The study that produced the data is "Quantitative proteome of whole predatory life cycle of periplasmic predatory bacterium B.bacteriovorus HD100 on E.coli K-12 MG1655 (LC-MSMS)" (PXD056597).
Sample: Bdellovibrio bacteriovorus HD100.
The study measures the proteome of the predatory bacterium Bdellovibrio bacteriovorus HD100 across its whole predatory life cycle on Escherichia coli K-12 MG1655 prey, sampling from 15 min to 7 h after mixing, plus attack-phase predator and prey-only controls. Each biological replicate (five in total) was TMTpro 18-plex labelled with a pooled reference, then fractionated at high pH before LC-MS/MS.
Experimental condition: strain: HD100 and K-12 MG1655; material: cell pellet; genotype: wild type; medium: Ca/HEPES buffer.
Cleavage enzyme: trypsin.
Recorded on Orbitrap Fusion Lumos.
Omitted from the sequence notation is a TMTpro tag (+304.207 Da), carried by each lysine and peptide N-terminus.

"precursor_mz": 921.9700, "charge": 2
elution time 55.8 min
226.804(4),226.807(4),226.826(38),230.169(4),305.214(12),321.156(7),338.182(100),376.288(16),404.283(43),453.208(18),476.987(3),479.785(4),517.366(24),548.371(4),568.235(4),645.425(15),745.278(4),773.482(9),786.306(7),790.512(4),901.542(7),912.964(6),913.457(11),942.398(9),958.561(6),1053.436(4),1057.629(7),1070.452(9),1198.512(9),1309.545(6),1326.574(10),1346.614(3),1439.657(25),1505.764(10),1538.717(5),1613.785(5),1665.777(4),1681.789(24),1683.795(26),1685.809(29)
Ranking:
* VIQQQGVSMDDYR (high)
Molecular formula: C72[13C]7H128N20[15N]2O26S | Matched intensity: 69% | Backbone bonds with an ion: 10 of 12 | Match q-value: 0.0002 | Protein: Survival protein SurA (surA, Q6MRQ7) | Observed mass: 1841.925 Da | Order not shown by the fragments: S8-M9, Y12-R13
Fragment assignments: 305.214 tag ion; 321.156 y_2-NH3; 338.182 y_2; 376.288 a_1; 404.283 b_1; 453.208 y_3; 517.366 b_2; 568.235 y_4; 645.425 b_3; 773.482 b_4; 786.306 y_6; 901.542 b_5; 912.964 p-H2O²⁺; 913.457 p-NH3²⁺; 942.398 y_8; 958.561 b_6; 1053.436 y_9-NH3; 1057.629 b_7; 1070.452 y_9; 1198.512 y_10; 1309.545 y_11-NH3; 1326.574 y_11; 1439.657 y_12; 1505.764 b_11